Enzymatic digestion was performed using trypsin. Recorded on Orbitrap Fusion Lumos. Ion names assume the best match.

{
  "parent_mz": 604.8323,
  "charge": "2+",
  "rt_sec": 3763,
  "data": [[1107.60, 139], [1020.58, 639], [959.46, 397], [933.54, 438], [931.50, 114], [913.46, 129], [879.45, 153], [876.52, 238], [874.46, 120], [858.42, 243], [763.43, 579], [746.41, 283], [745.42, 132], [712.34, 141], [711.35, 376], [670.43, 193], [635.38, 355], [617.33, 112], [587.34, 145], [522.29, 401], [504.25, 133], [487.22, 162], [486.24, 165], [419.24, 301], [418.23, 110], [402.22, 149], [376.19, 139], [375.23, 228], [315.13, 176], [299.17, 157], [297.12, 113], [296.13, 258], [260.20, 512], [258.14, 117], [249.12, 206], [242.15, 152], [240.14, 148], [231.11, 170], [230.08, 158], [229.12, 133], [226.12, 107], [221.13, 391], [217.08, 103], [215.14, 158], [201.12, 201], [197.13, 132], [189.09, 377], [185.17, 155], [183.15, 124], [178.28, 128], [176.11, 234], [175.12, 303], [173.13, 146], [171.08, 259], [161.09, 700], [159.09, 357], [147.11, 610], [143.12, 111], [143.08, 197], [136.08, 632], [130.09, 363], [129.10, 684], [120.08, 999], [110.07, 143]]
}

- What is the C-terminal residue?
  Lysine, i.e. K.

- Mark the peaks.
  immonium F 120.08 | y1-H2O 129.10 | y1-NH3 130.09 | y1 147.11 | a2 161.09 | b2-H2O 171.08 | b2 189.09 | internal-DI-CO 201.12 | internal-DI 229.12 | internal-SGI-H2O 240.14 | internal-IQ 242.15 | internal-SGI 258.14 | y2 260.20 | internal-GIQ 299.17 | b4-H2O 315.13 | y3 375.23 | internal-LFD 376.19 | internal-QLFD 504.25 | y4 522.29 | y5 635.38 | y6-H2O 745.42 | y6-NH3 746.41 | y6 763.43 | y7 876.52 | y8 933.54 | y9 1020.58 | y10 1107.60

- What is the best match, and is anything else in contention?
  TSSGIQLFDIK
Posterior probability: 0.99